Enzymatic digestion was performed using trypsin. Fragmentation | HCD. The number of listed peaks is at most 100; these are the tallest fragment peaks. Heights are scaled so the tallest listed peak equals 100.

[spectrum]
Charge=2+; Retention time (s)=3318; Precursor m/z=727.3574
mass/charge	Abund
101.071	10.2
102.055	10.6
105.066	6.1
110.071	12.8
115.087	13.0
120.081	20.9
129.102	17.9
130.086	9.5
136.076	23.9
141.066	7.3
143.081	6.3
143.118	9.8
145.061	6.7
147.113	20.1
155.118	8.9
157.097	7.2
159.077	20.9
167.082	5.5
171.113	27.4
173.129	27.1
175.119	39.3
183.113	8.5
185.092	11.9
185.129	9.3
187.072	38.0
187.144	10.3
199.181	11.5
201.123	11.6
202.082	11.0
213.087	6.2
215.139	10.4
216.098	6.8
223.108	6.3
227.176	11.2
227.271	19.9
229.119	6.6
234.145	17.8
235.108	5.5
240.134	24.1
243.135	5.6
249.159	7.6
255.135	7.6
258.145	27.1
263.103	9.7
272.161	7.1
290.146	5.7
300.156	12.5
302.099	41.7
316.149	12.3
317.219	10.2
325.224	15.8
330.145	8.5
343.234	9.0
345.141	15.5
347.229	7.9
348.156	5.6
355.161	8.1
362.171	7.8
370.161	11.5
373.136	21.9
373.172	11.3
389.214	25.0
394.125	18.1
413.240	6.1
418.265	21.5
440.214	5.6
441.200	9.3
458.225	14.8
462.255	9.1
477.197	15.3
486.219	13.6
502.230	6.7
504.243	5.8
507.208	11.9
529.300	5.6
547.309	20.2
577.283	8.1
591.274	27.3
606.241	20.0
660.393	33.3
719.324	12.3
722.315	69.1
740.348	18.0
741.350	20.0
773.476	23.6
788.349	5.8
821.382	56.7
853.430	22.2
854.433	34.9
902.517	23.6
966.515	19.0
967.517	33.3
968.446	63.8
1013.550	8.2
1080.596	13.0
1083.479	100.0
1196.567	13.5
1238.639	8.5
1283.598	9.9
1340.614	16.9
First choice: LGSIDFVMSDVDR
Match probability: 0.99
Mods: none; Intensity explained: 35%; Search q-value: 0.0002; Measured neutral mass: 1452.700 Da
Peak labels:
175.119: y1+
290.146: y2+
389.214: y3+
504.243: y4+
591.274: y5+
722.315: y6+
821.382: y7+
968.446: y8+
1083.479: y9+
1196.567: y10+
1283.598: y11+
1340.614: y12+
171.113: b2+
258.145: b3+
240.134: b3-H2O+
143.118: a2+
316.149: int SID
362.171: int DFV
373.172: int GSID
120.081: immonium F